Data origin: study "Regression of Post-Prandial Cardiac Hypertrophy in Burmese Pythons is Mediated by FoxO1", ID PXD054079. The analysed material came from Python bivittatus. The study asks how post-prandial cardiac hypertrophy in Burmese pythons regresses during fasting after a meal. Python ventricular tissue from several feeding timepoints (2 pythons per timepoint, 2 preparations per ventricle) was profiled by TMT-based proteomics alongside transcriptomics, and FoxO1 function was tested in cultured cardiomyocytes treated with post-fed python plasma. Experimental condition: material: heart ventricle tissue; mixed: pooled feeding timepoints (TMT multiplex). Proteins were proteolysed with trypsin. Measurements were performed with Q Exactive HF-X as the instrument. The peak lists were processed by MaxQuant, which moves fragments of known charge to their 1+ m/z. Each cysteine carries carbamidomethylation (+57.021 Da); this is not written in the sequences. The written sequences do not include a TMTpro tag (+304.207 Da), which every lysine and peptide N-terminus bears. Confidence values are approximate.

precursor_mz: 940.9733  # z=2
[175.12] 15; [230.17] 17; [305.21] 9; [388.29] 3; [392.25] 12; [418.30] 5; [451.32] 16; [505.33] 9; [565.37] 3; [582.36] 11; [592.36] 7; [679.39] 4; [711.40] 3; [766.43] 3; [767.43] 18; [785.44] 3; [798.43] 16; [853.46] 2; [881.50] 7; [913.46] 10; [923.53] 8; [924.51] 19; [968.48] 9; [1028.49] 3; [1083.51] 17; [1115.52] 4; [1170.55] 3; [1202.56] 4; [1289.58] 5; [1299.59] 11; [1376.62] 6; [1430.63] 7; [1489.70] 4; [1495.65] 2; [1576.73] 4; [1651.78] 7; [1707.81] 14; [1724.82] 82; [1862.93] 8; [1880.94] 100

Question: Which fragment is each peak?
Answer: 305.21 [tag ion], 392.25 [b1], 451.32 [y1], 505.33 [b2], 582.36 [y2], 592.36 [b3], 679.39 [b4], 711.40 [y3], 766.43 [b5], 798.43 [y4], 853.46 [b6], 913.46 [y5], 968.48 [b7], 1028.49 [y6], 1083.51 [b8], 1115.52 [y7], 1170.55 [b9], 1202.56 [y8], 1289.58 [y9], 1299.59 [b10], 1376.62 [y10], 1430.63 [b11], 1489.70 [y11], 1880.94 [precursor]

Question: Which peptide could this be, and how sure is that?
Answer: SLSSSSDDSEMK, probability 99%

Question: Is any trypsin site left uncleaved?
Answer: The peptide contains none.

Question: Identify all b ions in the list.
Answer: b1, b2, b3, b4, b5, b6, b7, b8, b9, b10 and b11.